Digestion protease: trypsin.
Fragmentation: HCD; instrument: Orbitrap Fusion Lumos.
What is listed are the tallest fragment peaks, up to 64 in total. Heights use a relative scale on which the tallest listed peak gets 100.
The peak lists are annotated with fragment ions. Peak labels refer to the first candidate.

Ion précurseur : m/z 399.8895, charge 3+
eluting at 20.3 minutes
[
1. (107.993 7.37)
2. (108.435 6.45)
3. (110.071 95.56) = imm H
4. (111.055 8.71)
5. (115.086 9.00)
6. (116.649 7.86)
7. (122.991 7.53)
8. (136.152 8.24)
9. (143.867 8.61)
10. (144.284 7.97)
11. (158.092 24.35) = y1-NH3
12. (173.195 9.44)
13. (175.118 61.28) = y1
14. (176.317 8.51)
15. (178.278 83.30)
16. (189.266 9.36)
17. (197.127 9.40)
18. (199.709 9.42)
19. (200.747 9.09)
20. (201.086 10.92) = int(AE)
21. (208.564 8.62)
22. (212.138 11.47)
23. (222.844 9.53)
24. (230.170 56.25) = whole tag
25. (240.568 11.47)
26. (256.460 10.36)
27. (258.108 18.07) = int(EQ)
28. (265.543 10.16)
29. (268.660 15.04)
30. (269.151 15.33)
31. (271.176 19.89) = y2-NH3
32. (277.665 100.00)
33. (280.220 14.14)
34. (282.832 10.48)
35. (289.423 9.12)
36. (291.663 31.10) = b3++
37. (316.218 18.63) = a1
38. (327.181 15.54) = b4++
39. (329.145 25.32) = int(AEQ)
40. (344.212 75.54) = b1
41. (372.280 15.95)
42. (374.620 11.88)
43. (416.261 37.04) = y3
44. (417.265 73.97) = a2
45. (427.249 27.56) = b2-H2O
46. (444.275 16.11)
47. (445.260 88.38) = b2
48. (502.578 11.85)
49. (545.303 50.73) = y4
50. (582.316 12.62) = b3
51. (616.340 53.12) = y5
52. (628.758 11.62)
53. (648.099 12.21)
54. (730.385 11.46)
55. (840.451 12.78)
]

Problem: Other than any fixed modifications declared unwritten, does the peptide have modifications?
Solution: Yes, it bears a TMT 6/10/11-plex tag on the N-terminus.

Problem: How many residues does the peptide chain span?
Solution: It contains 8 residues.

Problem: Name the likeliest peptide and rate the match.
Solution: [TMT6plex]-NTHAEQLR (99%)